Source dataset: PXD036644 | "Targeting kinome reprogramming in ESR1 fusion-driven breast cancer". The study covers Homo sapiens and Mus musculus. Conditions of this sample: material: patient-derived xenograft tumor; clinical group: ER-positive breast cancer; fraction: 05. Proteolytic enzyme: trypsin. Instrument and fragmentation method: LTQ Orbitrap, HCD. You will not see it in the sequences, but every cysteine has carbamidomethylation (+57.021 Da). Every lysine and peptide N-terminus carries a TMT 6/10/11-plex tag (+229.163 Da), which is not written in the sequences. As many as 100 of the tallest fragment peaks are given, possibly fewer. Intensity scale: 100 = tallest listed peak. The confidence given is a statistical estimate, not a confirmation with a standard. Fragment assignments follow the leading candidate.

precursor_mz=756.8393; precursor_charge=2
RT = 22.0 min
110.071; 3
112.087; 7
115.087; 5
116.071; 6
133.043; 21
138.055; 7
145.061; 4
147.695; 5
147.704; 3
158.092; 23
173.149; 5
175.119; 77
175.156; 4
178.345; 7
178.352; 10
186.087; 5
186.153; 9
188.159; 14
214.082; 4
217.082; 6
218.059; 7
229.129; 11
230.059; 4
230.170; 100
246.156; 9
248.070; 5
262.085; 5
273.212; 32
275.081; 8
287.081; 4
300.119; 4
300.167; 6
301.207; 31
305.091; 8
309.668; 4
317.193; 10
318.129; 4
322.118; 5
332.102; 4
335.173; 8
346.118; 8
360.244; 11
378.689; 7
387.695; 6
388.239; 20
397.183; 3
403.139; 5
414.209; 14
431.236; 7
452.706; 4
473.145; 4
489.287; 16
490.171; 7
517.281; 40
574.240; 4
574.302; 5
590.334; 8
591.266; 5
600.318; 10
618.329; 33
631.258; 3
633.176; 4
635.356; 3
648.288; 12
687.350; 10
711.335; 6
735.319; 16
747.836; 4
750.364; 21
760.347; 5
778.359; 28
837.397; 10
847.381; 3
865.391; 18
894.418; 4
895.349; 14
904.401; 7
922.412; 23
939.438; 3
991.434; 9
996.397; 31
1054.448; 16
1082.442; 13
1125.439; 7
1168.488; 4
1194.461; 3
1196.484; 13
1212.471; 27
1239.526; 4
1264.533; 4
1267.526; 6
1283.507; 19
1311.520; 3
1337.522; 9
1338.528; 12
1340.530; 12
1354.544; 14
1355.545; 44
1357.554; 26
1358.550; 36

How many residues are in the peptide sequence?
12 amino acid residues.

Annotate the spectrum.
175.119 y1 +R; 246.156 y2 +A; 317.193 y3 +A; 431.236 y4 +N; 591.266 y5 +C; 648.288 y6 +G; 735.319 y7 +S; 895.349 y8 +C; 996.397 y9 +T; 1125.439 y10 +E; 1212.471 y11 +S; 301.207 b1 +A; 388.239 b2 +S; 517.281 b3 +E; 618.329 b4 +T; 778.359 b5 +C; 865.391 b6 +S; 922.412 b7 +G; 1082.442 b8 +C; 1196.484 b9 +N; 1267.526 b10 +A; 158.092 y1-NH3; 229.129 y2-NH3; 300.167 y3-NH3; 414.209 y4-NH3; 574.240 y5-NH3; 631.258 y6-NH3; 1194.461 y11-H2O; 600.318 b4-H2O; 760.347 b5-H2O; 847.381 b6-H2O; 904.401 b7-H2O; 273.212 a1; 360.244 a2; 489.287 a3; 590.334 a4; 750.364 a5; 837.397 a6; 894.418 a7; 1054.448 a8; 1168.488 a9; 1239.526 a10; 747.836 precursor-H2O++; 145.061 int. SG; 186.087 int. NA; 217.082 int. SE; 218.059 int. GC; 230.059 int. CS-H2O; 248.070 int. CS; 262.085 int. TC; 275.081 int. CN; 287.081 int. CSG-H2O; 300.119 int. SET-H2O; 305.091 int. CSG; 318.129 int. SET; 332.102 int. GCN; 346.118 int. CNA; 403.139 int. GCNA; 112.087 immonium R-NH3; 133.043 immonium C(cam); 230.170 whole tag

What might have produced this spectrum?
1) ASETCSGCNAAR | 99%

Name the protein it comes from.
Protein CBFA2T3 (CBFA2T3, O75081, Homo sapiens), residues 563 to 574 (shared; other genes: 1).

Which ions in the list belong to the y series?
y1, y2, y3, y4, y5, y6, y7, y8, y9, y10 and y11.